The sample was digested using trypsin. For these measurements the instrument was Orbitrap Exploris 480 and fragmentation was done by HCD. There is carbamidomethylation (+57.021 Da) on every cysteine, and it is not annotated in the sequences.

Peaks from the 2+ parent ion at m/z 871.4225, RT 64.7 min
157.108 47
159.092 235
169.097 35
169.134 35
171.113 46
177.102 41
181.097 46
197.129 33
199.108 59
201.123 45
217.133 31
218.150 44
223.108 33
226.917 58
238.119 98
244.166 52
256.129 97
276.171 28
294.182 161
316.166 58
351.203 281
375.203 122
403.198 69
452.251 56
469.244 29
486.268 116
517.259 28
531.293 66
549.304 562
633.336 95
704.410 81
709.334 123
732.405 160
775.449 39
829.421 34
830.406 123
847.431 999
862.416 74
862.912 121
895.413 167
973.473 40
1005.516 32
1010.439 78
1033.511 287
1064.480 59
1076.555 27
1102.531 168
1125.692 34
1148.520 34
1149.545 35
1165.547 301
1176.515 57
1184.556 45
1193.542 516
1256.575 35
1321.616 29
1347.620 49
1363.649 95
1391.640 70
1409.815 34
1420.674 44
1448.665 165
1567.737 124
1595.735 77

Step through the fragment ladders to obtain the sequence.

A precursor at m/z 871.4225 with charge 2+ means a neutral mass of 1740.830 Da.

y series (read from the C-terminus; start 19.018, water plus a proton):
y2 294.182: +275.164 = maybe F + K; order not shown
y3 351.203: +57.021 = G
y4 452.251: +101.048 = T
y5 549.304: +97.053 = P
y6 709.334: +160.030 = C(+57.02)
y7 895.413: +186.079 = W
y8 1010.439: +115.026 = D
y10 1256.575: +246.136 = maybe F + V; order not shown
Whole peptide (MH+) minus the last y ion: 485.26 = a gap of unknown composition

b ladder from the N-terminus, baseline proton = 1.007:
b? 486.268: +485.261 = a gap of unknown composition
b? 633.336: +147.068 = F
b? 732.405: +99.069 = V
b? 847.431: +115.026 = D
b? 1033.511: +186.080 = W
b? 1193.542: +160.031 = C(+57.02)
b? 1391.640: +198.098 = maybe P + T; order not shown
b? 1448.665: +57.025 = G
b? 1595.735: +147.070 = F
Gap between the last b ion and the whole peptide (MH+, less water): 128.09 = K

So far the sequence reads [gap 485.261]FVDWCPTGFK, with masses in place of the unread parts.

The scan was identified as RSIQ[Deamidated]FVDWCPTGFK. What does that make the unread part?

- RSIQ[Deamidated]: calculated 485.260, observed 485.261
Calculated mass 1740.829 Da; observed 1740.830 Da.

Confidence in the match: strong
Explained peaks: y2 +FK at 294.182; y3 +G at 351.203; y4 +T at 452.251; y5 +P at 549.304; y6 +C at 709.334; y7 +W at 895.413; y8 +D at 1010.439; y10 +FV at 1256.575; b4 at 486.268; b5 +F at 633.336; b6 +V at 732.405; b7 +D at 847.431; b8 +W at 1033.511; b8++ at 517.259; b9 +C at 1193.542; b11 +PT at 1391.640; b12 +G at 1448.665; b13 +F at 1595.735; y2-H2O at 276.171; y5-H2O at 531.293; y13-H2O at 1567.737; b4-NH3 at 469.244; b7-H2O at 829.421; b7-NH3 at 830.406; b9-NH3 at 1176.515; a6 at 704.410; a8 at 1005.516; a9 at 1165.547; a11 at 1363.649; a12 at 1420.674; prec-H2O++ at 862.416; prec-NH3++ at 862.912; internal-PT-CO at 171.113; internal-PT-H2O at 181.097; internal-PT at 199.108; internal-SI at 201.123; internal-PTG-H2O at 238.119; internal-PTG at 256.129; internal-PTGF at 403.198; imm W at 159.092